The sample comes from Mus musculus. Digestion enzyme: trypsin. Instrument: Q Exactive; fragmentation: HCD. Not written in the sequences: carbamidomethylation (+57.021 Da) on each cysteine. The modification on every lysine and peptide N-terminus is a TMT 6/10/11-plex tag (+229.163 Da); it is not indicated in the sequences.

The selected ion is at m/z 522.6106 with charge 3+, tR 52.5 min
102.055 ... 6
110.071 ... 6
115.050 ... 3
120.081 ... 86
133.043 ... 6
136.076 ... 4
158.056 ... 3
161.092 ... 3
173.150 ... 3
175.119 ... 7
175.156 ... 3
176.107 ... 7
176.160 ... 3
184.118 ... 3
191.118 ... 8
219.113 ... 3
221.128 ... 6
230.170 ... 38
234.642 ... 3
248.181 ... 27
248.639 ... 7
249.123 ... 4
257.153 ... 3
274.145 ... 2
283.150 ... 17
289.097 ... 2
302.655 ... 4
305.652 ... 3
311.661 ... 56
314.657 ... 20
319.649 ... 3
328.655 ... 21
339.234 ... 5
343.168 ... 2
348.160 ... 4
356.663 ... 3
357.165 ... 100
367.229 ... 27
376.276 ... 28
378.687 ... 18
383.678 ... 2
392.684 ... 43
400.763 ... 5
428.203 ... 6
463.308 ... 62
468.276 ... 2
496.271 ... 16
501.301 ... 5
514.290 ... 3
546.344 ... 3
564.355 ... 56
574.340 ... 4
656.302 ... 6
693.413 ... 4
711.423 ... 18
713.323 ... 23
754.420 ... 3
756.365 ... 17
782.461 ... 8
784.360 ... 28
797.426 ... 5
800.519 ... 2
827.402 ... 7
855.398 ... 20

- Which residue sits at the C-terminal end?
  Lysine (K).

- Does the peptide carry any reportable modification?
  No reportable modification.

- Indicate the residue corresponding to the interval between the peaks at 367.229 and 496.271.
  The difference is 129.042, which corresponds to glutamate (E), residue mass 129.043.

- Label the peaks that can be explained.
  y1: 376.28
y2: 463.31
y3: 564.36
y4: 711.42
y5: 782.46
b1: 367.23
b1++: 184.12
b2: 496.27
b2++: 248.64
b3: 656.30
b3++: 328.66
b4: 713.32
b4++: 357.17
b5: 784.36
b5++: 392.68
b6: 855.40
b6++: 428.20
y3-H2O: 546.34
y4-H2O: 693.41
b3-H2O++: 319.65
b4-H2O++: 348.16
b5-H2O++: 383.68
a1: 339.23
a2: 468.28
a5: 756.37
a6: 827.40
internal AF-CO: 191.12
internal AF: 219.11
internal FT-CO: 221.13
internal FT: 249.12
internal CGA: 289.10
imm E: 102.06
imm H: 110.07
imm F: 120.08
imm C(cam): 133.04
tag ion: 230.17

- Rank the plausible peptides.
  HECGAAFTSK (0.99)

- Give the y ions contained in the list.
  y1, y2, y3, y4 and y5.

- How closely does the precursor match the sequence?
  The computed m/z is 522.6097; the error is therefore +1.7 ppm.

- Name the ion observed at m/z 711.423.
  Assignment for m/z 711.423: y4, i.e. the last 4 residues (FTSK), charge 1+.

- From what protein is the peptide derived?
  Cullin-4A (Cul4a, Q3TCH7), residues 481 to 490; the same sequence is also encoded elsewhere (other genes: 1).